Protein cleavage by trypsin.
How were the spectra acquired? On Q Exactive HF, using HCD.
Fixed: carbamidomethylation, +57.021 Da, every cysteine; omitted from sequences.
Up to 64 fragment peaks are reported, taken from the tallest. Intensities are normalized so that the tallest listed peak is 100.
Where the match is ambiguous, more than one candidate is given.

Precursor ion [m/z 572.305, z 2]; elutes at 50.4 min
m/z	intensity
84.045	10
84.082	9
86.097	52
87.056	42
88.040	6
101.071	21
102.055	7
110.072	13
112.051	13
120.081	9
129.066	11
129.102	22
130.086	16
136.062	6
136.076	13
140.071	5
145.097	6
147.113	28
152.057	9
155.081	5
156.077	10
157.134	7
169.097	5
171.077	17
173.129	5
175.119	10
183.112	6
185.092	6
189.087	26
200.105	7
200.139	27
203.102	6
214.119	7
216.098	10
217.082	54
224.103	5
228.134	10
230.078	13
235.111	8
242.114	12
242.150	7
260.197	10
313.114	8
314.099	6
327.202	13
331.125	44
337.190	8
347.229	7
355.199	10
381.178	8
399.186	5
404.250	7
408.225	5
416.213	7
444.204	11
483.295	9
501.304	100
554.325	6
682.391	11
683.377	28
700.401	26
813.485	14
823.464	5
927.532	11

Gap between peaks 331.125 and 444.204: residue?
Between the peaks lies a gap of 113.079, matching leucine or isoleucine (L/I), for which the residue mass is 113.084.

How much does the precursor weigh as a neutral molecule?
1142.595 Da, calculated as (m/z − 1.00728) × 2.

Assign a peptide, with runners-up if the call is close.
{"TDNLQAPGSIK": "almost certain"}

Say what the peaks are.
84.045 -> immonium Q-NH3; 84.082 -> immonium K-NH3; 86.097 -> immonium L/I; 87.056 -> immonium N; 88.040 -> immonium D; 101.071 -> immonium Q; 129.102 -> y1-H2O; 130.086 -> y1-NH3; 147.113 -> y1; 155.081 -> int. PG; 169.097 -> int. AP; 189.087 -> a2; 200.105 -> int. QA; 200.139 -> int. NL-CO; 217.082 -> b2; 224.103 -> int. PGS-H2O; 228.134 -> int. NL; 230.078 -> int. DN; 242.114 -> int. PGS; 242.150 -> y5-H2O++; 260.197 -> y2; 313.114 -> b3-H2O; 314.099 -> b3-NH3; 331.125 -> b3; 347.229 -> y3; 355.199 -> int. PGSI; 404.250 -> y4; 416.213 -> a4; 444.204 -> b4; 483.295 -> y5-H2O; 501.304 -> y5; 554.325 -> y6-H2O; 682.391 -> y7-H2O; 683.377 -> y7-NH3; 700.401 -> y7; 813.485 -> y8; 927.532 -> y9

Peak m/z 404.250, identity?
m/z 404.250 is labelled y4, which refers to the last 4 residues (GSIK), charge 1+.

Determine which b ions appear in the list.
b2, b3 and b4.

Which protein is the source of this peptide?
Inactive angiotensin-converting enzyme-related protein (acn-1, Q18581, Caenorhabditis elegans), residues 166 to 176.